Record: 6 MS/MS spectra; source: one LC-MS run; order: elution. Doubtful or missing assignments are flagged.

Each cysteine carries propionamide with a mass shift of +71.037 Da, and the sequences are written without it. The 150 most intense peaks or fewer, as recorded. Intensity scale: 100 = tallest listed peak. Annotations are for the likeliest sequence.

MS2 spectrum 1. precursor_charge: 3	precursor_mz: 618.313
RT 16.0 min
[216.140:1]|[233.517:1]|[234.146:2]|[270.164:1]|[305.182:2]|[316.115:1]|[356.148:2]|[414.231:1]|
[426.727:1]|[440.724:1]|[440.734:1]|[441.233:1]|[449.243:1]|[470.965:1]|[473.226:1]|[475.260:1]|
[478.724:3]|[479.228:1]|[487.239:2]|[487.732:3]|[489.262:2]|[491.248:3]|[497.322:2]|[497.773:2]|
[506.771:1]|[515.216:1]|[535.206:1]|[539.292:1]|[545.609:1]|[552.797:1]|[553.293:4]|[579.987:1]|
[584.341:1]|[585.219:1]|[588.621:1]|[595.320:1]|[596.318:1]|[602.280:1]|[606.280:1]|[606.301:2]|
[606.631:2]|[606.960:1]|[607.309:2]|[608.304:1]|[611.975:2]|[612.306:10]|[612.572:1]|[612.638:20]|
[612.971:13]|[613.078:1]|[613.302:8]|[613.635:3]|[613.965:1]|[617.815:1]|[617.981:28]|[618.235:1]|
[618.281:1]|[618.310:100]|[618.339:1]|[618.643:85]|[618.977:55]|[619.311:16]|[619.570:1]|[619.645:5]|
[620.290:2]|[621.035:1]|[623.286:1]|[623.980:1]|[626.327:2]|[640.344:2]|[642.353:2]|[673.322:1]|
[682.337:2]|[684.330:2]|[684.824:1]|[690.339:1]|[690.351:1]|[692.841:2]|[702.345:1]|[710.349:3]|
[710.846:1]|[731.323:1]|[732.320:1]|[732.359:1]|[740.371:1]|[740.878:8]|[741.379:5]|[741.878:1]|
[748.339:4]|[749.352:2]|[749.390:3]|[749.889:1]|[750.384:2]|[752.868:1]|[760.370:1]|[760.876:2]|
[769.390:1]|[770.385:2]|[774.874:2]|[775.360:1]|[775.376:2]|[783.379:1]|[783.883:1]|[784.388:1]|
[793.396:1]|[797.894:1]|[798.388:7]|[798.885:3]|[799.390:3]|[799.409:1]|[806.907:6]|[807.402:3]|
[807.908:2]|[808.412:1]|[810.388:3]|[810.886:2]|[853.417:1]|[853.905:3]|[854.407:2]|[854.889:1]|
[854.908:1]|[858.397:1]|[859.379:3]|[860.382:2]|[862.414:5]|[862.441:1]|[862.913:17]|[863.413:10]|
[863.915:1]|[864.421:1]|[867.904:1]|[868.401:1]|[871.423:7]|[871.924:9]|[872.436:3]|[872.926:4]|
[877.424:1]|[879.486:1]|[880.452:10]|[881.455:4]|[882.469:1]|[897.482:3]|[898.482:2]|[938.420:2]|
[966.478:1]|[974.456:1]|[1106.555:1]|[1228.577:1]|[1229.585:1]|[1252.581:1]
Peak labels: -
Possible peptides: unidentified

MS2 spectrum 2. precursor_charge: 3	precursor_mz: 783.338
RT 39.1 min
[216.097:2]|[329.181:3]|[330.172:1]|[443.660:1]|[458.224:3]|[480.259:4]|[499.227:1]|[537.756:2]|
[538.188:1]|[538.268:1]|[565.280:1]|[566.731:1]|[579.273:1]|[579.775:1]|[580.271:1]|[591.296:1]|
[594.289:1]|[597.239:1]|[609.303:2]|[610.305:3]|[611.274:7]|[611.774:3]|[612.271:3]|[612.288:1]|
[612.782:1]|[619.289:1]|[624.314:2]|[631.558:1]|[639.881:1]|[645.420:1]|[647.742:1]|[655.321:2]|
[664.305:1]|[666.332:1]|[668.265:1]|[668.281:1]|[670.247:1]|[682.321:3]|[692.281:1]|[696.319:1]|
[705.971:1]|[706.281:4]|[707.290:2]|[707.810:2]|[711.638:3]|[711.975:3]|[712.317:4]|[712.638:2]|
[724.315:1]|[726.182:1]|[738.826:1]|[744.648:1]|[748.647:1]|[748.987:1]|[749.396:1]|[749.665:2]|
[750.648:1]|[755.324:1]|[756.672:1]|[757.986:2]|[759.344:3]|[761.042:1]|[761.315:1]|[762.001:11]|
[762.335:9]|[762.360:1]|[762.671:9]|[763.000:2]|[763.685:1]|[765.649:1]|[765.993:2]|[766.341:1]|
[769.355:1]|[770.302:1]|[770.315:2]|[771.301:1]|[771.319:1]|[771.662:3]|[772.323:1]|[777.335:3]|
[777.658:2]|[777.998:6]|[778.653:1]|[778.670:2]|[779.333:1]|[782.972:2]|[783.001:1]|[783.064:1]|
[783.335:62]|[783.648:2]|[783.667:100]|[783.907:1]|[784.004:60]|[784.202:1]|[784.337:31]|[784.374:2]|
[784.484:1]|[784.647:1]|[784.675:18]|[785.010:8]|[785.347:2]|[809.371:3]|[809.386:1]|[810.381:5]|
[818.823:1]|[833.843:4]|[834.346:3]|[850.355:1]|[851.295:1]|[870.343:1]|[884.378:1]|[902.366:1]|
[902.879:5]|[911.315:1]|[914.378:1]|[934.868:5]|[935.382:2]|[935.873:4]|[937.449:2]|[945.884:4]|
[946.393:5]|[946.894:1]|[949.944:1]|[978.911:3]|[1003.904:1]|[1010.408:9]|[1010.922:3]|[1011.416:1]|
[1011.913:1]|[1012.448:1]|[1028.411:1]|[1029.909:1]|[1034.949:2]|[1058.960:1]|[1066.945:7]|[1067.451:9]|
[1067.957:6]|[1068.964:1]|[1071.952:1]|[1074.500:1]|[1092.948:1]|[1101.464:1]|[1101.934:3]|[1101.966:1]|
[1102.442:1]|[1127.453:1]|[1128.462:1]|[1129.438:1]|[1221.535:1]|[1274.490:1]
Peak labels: 783.667 prec^3 13C | 783.335 prec^3 | 784.004 prec^3 13C2 | 784.337 prec^3 13C3 | 762.001 prec-CH4SO^3 | 762.335 prec-CH4SO^3 13C | 762.671 prec-CH4SO^3 13C2 | 1067.451 y17^2 13C | 1010.408 y16^2 | 611.274 y9^2 | 1066.945 y17^2 | 1067.957 y17^2 13C2 | 946.393 y15^2 13C | 934.868 b16^2 | 833.843 y13^2 | 706.281 b12^2 | 945.884 y15^2 | 480.259 y3 | 682.321 b6 | 458.224 b4 | 777.335 prec-H2O^3 | 611.774 y9^2 13C | 329.181 b3 | 711.638 y17^3 | 834.346 y13^2 13C | 612.271 y9^2 13C2 | 711.975 y17^3 13C | 537.756 y8^2 | 763.000 prec-CH4SO^3 13C3 | 777.658 prec-NH3^3 | 609.303 y4 | 1034.949 y17-CH4SO^2 | 770.315 b13^2 | 216.097 b2 | 937.449 y7 | 1101.464 b18^2 | 902.366 y14^2 | 724.315 y11-NH3^2 | 870.343 b15^2 | 884.378 b8 | 1274.490 b11 | 809.386 y6 | 579.273 y9-CH4SO^2 | 1101.966 b18^2 13C | 1128.462 b10 13C | 1074.500 y8 | 591.296 y4-H2O | 1092.948 b18-NH3^2 | 1127.453 b10 | 579.775 y9-CH4SO^2 13C | 664.305 b6-H2O | 1012.448 b9 | 761.315 b13-H2O^2 | 946.894 y15^2 13C2 | 1221.535 y9 | 769.355 b7
Possible peptides:
- SQLESHSDQN(deam)M(ox)HQAEEWFK (prob. 90%)
- SQLESHSDQ(deam)NM(ox)HQAEEWFK (prob. 10%)
The doubt is over which residue is modified.
Calculated mass: 2346.9811 Da | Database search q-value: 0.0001 | Protein's organism: Homo sapiens

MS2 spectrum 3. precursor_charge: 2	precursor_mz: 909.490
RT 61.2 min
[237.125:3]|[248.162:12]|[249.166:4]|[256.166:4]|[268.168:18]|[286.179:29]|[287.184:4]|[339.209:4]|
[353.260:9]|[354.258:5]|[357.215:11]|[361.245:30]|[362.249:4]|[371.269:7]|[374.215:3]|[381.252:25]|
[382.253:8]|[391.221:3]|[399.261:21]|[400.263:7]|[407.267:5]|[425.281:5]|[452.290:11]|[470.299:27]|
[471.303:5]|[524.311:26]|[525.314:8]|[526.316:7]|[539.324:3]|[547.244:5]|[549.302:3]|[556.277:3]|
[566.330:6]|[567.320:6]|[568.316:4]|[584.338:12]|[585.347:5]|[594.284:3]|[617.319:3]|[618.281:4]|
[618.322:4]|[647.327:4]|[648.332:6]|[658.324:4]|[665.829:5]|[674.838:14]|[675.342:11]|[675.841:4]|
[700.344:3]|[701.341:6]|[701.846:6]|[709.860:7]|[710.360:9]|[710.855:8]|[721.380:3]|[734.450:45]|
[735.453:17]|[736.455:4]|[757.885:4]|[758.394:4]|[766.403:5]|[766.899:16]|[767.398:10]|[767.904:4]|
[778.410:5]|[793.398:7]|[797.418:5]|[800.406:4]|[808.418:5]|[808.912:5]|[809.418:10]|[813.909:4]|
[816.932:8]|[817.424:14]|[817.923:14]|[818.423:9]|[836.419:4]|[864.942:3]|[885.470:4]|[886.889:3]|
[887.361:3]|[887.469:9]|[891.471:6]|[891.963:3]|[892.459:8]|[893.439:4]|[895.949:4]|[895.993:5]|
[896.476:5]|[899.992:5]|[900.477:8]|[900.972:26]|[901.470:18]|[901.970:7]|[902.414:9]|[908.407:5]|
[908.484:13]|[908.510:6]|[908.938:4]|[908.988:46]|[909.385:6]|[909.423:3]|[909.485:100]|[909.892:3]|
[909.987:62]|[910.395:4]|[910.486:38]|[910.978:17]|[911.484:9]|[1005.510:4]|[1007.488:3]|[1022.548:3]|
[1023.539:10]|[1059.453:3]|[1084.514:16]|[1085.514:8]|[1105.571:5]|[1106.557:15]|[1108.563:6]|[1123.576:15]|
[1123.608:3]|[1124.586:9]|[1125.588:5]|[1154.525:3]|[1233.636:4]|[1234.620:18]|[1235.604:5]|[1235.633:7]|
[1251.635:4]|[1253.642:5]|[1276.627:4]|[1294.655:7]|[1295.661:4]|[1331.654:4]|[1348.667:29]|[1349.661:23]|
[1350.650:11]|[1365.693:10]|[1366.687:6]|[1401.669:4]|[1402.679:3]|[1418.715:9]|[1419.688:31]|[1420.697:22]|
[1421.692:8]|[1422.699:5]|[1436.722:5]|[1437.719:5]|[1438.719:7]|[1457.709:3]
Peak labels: -
Possible peptides: none found

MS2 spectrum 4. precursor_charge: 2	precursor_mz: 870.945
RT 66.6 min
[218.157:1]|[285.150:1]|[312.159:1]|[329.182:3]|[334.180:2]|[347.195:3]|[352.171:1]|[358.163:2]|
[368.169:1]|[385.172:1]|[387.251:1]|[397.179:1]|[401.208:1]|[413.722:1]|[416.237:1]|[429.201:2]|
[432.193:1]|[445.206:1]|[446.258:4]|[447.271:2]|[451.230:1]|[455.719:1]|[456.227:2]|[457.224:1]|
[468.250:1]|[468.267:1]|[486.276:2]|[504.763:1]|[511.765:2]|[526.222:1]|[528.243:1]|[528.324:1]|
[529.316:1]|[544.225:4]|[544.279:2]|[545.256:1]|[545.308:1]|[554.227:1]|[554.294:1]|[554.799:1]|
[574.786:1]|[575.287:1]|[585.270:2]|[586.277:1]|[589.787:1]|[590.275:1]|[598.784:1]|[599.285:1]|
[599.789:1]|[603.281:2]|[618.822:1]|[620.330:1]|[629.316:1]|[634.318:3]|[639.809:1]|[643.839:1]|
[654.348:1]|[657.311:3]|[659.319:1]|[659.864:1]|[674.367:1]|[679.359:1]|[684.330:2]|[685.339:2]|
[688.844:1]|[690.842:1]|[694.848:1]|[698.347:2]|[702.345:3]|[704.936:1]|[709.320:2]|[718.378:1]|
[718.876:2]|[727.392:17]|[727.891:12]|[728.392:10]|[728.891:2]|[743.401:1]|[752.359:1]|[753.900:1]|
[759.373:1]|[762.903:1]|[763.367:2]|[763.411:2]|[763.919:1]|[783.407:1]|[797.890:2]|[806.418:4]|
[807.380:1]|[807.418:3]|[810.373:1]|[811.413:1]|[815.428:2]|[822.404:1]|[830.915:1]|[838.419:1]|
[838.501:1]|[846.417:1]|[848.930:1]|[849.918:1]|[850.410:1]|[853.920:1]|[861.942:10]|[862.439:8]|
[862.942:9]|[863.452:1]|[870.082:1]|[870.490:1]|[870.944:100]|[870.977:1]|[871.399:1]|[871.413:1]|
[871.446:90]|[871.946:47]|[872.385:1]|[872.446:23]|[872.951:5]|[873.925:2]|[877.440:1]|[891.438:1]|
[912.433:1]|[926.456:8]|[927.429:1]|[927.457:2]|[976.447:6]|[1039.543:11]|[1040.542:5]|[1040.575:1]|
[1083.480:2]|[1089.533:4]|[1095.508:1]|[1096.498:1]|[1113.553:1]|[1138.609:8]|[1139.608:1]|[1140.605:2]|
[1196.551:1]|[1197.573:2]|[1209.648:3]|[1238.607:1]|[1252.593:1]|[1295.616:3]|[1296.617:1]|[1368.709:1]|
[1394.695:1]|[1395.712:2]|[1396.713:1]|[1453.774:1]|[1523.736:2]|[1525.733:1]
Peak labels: -
Possible peptides: no confident match

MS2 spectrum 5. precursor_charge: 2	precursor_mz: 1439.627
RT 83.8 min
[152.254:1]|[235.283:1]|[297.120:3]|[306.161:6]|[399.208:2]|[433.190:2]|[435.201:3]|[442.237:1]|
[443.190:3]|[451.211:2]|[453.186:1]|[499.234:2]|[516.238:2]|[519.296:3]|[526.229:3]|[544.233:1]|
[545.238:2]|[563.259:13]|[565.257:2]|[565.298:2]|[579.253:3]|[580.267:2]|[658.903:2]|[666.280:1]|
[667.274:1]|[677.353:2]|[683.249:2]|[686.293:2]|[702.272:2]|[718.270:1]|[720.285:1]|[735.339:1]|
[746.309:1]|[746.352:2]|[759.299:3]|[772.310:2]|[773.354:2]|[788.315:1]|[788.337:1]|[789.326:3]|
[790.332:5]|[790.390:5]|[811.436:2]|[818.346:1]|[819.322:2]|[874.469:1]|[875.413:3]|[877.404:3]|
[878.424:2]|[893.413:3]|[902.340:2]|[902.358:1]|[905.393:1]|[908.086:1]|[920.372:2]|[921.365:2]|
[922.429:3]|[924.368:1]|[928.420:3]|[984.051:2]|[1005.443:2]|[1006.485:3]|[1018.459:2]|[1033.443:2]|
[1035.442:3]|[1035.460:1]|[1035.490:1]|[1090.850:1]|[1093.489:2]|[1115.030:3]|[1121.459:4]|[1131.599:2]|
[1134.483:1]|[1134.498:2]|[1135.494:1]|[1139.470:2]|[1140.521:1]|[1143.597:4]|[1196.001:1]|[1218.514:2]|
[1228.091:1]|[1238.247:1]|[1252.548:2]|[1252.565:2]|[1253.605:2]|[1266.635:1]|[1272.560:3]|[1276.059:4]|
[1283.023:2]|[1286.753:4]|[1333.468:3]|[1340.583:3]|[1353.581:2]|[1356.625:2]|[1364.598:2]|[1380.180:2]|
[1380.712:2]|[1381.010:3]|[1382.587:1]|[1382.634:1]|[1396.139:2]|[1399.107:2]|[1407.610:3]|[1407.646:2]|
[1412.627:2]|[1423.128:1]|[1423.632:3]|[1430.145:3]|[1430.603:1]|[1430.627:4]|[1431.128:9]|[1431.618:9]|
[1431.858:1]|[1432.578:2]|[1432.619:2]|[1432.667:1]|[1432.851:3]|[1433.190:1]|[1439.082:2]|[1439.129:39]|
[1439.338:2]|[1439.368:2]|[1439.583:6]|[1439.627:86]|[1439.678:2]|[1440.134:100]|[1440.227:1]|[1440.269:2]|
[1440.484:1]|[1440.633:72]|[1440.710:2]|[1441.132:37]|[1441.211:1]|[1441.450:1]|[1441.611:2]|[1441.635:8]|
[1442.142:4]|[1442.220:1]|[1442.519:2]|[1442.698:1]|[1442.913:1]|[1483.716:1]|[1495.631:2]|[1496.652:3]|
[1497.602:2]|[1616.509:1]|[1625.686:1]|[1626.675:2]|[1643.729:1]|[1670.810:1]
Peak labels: 1439.129 prec^2 | 563.259 y4 | 1431.128 prec-NH3^2 13C | 1431.618 prec-NH3^2 13C2 | 306.161 y2 | 790.332 b7 13C | 790.390 y6 | 1430.627 prec-NH3^2 | 1121.459 y9-H2O | 1430.145 prec-H2O^2 | 789.326 b7 | 1496.652 b13 | 435.201 y3 | 443.190 b4 | 526.229 b5-H2O | 877.404 y7 | 1218.514 b11-NH3 | 773.354 y6-NH3 | 1134.498 b10 | 1364.598 b12-H2O | 1495.631 y12 | 1033.443 b9 | 1139.470 y9 | 1252.565 y10 | 545.238 b5 13C | 1005.443 a9 | 920.372 b8 | 516.238 a5 | 902.358 b8-H2O | 1625.686 b14 | 1382.634 b12 | 544.233 b5 | 1135.494 b10 13C | 718.270 b6
Possible peptides:
- EAQNTCAMLTTFNEIDM(ox)SNIQEMR picked at isotope +1 (prob. 55%)
- EAQNTCAMLTTFN(deam)EIDM(ox)SNIQEMR (prob. 30%)
The extra dalton could be deamidation or an isotope peak.
Protein's organism: Homo sapiens

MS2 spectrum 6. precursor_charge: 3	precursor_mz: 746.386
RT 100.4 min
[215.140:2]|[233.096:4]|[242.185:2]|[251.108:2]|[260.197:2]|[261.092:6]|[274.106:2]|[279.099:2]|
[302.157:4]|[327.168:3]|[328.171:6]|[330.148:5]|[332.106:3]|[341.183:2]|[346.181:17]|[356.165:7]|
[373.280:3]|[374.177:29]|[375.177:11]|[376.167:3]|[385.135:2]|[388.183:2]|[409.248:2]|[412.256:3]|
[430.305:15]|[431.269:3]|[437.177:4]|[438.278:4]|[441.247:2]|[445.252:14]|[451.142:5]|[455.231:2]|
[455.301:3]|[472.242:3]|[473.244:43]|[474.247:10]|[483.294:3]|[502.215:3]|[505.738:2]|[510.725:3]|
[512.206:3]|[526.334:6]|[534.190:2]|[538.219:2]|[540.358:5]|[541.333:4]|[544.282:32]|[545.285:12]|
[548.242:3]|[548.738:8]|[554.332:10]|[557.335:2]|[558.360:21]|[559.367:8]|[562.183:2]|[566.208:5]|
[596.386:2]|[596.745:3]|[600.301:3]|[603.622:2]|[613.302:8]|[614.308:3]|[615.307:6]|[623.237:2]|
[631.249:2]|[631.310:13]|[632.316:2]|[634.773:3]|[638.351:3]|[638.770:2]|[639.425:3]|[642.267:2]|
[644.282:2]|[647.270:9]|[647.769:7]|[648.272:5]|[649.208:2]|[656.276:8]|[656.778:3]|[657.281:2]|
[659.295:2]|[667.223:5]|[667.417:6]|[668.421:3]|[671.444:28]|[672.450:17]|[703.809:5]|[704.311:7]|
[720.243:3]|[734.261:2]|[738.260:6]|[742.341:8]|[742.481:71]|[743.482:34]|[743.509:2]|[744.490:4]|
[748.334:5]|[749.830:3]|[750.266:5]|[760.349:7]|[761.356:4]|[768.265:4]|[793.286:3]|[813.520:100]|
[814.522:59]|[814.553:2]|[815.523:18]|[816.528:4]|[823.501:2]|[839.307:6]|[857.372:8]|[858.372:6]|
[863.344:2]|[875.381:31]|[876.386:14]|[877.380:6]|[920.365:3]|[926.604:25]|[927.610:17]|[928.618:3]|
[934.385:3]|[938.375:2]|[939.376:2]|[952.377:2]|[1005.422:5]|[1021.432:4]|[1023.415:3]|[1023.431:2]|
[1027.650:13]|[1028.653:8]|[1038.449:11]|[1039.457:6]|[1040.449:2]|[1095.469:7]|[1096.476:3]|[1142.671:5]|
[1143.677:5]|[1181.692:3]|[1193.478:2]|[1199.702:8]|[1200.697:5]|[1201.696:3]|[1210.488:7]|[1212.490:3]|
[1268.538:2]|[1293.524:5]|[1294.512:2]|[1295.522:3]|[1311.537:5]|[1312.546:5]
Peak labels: 813.520 y8 | 742.481 y7 | 814.522 y8 13C | 473.244 b4 | 743.482 y7 13C | 544.282 b5 | 875.381 b8 | 374.177 b3 | 671.444 y6 | 926.604 y9 | 558.360 y5 | 815.523 y8 13C2 | 672.450 y6 13C | 346.181 a3 | 927.610 y9 13C | 430.305 y4 | 876.386 b8 13C | 1027.650 y10 | 631.310 b6 | 545.285 b5 13C | 375.177 b3 13C | 1038.449 b9 | 474.247 b4 13C | 1199.702 y12 | 613.302 b6-H2O | 559.367 y5 13C | 857.372 b8-H2O | 1028.653 y10 13C | 742.341 b7-H2O | 1095.469 b10 | 356.165 b3-H2O | 1210.488 b11 | 760.349 b7 | 1039.457 b9 13C | 858.372 b8-H2O 13C | 261.092 b2 | 1311.537 b12 | 1142.671 y11 | 1143.677 y11 13C | 1293.524 b12-H2O | 1312.546 b12 13C | 1200.697 y12 13C | 816.528 y8 13C3 | 233.096 a2 | 744.490 y7 13C2 | 541.333 y5-NH3 | 761.356 b7 13C | 332.106 int(SED) | 373.280 y3 | 1181.692 y12-H2O | 928.618 y9 13C2 | 614.308 b6-H2O 13C | 1096.476 b10 13C | 412.256 int(IQGL) | 1201.696 y12 13C2 | 274.106 int(GDT) | 260.197 y2 | 455.231 b4-H2O | 632.316 b6 13C | 279.099 int(DY) | 242.185 y2-H2O | 215.140 int(TL)
Possible peptides:
- (fo)-MTLVASEDYGDTLAAIQGLLK (prob. 60%)
- MT(fo)LVASEDYGDTLAAIQGLLK (prob. 10%)
The doubt is over which residue is modified.

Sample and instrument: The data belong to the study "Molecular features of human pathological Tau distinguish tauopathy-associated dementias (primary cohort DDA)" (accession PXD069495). Sampled organism(s): Homo sapiens. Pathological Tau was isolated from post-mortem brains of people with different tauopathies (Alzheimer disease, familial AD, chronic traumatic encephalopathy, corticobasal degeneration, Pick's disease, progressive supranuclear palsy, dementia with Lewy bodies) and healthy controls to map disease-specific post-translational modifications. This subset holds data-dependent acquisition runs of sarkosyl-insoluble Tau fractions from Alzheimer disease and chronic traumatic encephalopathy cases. The digesting enzyme was trypsin. The mass spectrometer was timsTOF Pro.